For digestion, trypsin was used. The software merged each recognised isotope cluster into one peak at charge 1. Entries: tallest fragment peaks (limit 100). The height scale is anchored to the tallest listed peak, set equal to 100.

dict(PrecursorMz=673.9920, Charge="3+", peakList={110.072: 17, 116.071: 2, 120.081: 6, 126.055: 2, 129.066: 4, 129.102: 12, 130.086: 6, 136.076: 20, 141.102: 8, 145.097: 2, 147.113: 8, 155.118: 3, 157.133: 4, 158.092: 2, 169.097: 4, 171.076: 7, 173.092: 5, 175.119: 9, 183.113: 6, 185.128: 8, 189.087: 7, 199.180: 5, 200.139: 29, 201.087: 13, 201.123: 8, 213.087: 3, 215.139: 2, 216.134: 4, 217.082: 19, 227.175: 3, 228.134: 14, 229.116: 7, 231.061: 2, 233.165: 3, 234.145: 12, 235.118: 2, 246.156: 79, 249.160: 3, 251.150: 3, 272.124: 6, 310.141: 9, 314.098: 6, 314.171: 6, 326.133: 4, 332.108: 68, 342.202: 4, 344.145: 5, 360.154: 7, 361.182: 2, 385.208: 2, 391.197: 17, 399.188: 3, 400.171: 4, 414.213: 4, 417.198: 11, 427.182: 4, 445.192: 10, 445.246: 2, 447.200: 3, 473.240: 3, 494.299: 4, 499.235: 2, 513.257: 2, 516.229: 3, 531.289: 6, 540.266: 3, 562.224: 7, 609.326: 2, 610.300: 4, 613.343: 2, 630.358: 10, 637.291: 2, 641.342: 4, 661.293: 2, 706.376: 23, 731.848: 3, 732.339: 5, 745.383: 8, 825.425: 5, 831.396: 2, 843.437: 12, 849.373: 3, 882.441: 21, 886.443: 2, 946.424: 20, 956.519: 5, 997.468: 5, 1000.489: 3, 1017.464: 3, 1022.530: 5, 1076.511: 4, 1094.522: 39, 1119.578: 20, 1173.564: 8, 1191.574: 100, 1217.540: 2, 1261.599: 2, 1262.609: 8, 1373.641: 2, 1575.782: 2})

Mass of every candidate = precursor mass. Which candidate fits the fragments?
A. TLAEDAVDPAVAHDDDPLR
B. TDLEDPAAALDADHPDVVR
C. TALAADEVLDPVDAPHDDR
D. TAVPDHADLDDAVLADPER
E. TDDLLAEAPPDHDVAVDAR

E - TDDLLAEAPPDHDVAVDAR. Ion types: b and y; matched: 2 for A, 3 for B, 2 for C, 2 for D and 17 for E.

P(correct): 99%
Labelled peaks:
1191.574: y11
246.156: y2
332.108: b3
1094.522: y10
882.441: y8
217.082: b2
110.072: immonium H
201.087: internal AE
417.198: a4
445.192: b4
630.358: y6
310.141: internal PPD
175.119: y1
745.383: y7
1173.564: y11-18
141.102: internal AP-28
1262.609: y12
185.128: internal LA
189.087: a2
562.224: internal PPDHD
531.289: y5
314.098: b3-18
314.171: internal LAE
272.124: internal AEA
997.468: y9
344.145: internal DDL
173.092: internal AE-28
199.180: internal LL-28
169.097: internal AP
157.133: internal LA-28
427.182: b4-18
1076.511: y10-18
342.202: internal DLL
227.175: internal LL
731.848: y14(2+)
213.087: internal PD
447.200: internal PPDH
540.266: b5-18
661.293: internal PPDHDV
361.182: y3
1373.641: y13-18
499.235: y9(2+)
385.208: internal LAEA
158.092: y1-17
231.061: internal DD
1575.782: y15